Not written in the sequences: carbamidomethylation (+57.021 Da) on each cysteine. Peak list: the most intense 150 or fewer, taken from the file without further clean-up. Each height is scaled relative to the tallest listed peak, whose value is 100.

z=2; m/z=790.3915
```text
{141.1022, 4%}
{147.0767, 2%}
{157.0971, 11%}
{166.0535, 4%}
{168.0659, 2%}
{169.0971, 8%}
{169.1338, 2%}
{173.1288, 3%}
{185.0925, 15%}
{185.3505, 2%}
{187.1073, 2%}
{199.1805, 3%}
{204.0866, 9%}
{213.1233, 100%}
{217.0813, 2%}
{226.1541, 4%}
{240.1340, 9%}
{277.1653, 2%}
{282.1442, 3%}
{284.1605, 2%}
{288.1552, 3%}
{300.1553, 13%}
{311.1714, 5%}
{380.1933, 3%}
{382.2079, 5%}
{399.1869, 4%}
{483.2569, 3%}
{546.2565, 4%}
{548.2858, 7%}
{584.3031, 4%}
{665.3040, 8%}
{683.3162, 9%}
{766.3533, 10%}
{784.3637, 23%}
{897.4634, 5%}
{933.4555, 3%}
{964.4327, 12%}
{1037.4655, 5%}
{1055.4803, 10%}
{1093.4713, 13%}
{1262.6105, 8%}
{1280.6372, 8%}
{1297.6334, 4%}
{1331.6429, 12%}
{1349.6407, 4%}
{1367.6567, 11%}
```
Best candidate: SPVDFHTPSSPKSPP [secure]
Elemental formula: C71H106N18O23
Theoretical neutral mass: 1578.7678 Da
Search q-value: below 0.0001
Species: Mus musculus
Observed mass: 1578.768 Da
Stretches of unproven order: S1-P2, P8-S10, P11-K12
Peak assignments:
213.1233 y2
300.1553 y3
897.4634 y9
185.0925 b2
284.1605 b3
399.1869 b4
546.2565 b5
683.3162 b6
784.3637 b7
1055.4803 b10
1280.6372 b12
1367.6567 b13
282.1442 y3-H2O
665.3040 b6-H2O
766.3533 b7-H2O
1037.4655 b10-H2O
1262.6105 b12-H2O
1349.6407 b13-H2O
157.0971 a2
226.1541 int. PK
584.3031 int. PSSPKS

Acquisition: Protease digestion: not performed. Note that the instrument was Q Exactive.